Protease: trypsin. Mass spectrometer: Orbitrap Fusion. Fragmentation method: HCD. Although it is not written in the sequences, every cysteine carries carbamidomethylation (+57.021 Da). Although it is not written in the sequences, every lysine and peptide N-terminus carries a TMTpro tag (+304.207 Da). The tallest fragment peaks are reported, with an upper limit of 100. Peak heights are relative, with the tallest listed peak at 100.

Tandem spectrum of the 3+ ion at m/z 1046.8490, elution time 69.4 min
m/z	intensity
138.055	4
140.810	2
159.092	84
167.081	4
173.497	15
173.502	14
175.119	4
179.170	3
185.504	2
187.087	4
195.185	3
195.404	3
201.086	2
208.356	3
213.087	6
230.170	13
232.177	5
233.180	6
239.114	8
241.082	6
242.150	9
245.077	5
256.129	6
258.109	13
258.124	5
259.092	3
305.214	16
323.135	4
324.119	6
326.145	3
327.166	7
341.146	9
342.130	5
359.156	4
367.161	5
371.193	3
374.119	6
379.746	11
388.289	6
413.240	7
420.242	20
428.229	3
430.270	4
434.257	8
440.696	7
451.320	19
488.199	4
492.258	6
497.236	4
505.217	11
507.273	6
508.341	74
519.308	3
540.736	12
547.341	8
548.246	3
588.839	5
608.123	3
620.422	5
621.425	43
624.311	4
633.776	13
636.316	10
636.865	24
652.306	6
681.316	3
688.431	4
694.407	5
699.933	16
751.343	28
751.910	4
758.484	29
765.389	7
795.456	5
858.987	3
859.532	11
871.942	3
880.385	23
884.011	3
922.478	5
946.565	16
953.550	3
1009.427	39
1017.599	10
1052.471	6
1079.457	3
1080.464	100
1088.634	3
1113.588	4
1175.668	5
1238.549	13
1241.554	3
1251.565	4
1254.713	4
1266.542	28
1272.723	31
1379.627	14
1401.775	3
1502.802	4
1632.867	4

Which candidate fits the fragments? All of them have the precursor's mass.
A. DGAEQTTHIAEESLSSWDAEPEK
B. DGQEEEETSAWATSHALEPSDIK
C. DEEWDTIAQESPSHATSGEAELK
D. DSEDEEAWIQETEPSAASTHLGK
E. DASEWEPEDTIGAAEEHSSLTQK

DSEDEEAWIQETEPSAASTHLGK (D). Ion types: b and y; matched: 2 for A, 3 for B, 3 for C, 25 for D and 2 for E.

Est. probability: 99%
Ions assigned: 159.092 imm. W, 201.086 int(EA), 239.114 int(TH), 241.082 int(EE-H2O), 242.150 int(IQ), 245.077 int(ED), 256.129 int(PSA), 258.109 int(QE), 258.124 int(AW), 259.092 int(EE), 305.214 cleaved tag, 326.145 int(STH), 327.166 int(PSAA), 341.146 int(QET-H2O), 359.156 int(QET), 371.193 int(IQE), 374.119 int(EDE), 379.746 y4++, 420.242 b1, 428.229 int(WIQ), 430.270 y5++, 451.320 y1, 488.199 int(QETE), 507.273 b2, 508.341 y2, 621.425 y3, 636.316 b3, 636.865 y10++, 751.343 b4, 751.910 y12++, 758.484 y4, 859.532 y5, 871.942 y14-NH3++, 880.385 b5, 946.565 y6, 1009.427 b6, 1017.599 y7, 1052.471 a7, 1080.464 b7, 1088.634 y8, 1175.668 y9, 1238.549 a8, 1254.713 y10-H2O, 1266.542 b8, 1272.723 y10, 1379.627 b9, 1401.775 y11, 1502.802 y12